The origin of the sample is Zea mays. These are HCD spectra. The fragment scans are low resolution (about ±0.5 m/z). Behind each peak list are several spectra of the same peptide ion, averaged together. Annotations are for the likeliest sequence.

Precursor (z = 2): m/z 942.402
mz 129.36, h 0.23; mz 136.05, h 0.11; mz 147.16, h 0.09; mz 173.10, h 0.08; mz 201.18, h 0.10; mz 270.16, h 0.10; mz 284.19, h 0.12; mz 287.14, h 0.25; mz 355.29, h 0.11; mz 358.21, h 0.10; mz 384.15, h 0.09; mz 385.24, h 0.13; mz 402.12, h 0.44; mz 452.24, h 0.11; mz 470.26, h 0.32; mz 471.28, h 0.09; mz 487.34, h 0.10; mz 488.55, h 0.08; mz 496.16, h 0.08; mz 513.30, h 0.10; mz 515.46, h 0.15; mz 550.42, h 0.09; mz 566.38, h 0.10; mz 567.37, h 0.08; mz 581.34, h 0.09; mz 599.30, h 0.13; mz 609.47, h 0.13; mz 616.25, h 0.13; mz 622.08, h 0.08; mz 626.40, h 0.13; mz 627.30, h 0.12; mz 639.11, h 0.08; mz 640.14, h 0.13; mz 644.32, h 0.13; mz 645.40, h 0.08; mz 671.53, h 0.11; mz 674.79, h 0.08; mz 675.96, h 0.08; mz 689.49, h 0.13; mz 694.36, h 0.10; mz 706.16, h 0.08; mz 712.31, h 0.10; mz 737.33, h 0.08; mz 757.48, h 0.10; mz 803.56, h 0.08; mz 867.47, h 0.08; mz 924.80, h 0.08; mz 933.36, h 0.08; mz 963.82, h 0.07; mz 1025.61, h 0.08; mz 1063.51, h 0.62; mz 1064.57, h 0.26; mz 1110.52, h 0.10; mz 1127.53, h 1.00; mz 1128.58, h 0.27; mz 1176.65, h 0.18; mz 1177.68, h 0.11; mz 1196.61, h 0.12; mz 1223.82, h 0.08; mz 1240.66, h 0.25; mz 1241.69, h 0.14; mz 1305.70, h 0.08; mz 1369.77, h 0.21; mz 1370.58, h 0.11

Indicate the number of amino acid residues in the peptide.
Length: 16 residues.

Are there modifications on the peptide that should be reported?
Yes, it carries oxidation on M11.

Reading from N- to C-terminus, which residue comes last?
K (lysine).

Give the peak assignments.
| m/z | ion |
|---|---|
| 136.05 | Imm-Y |
| 147.16 | y1 |
| 173.10 | b2 |
| 270.16 | b3-NH3 |
| 287.14 | b3 |
| 384.15 | b4-H2O |
| 385.24 | b4-NH3 |
| 402.12 | b4 |
| 487.34 | a5 |
| 616.25 | a6 |
| 626.40 | b6-H2O |
| 644.32 | b6 |
| 757.48 | b7 |
| 867.47 | y7 |
| 933.36 | prec-H2O^2 |
| 1110.52 | y9-NH3 |
| 1127.53 | y9 |
| 1128.58 | y9+i |
| 1240.66 | y10 |
| 1241.69 | y10+i |
| 1369.77 | y11 |
| 1370.58 | y11+i |

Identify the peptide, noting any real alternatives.
- DGNDIELPYNM[+15.9949]ENSEK (secure)

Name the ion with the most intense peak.
At m/z 1127.53 the ion is y9, which denotes the last 9 residues (PYNMENSEK), charge 1+.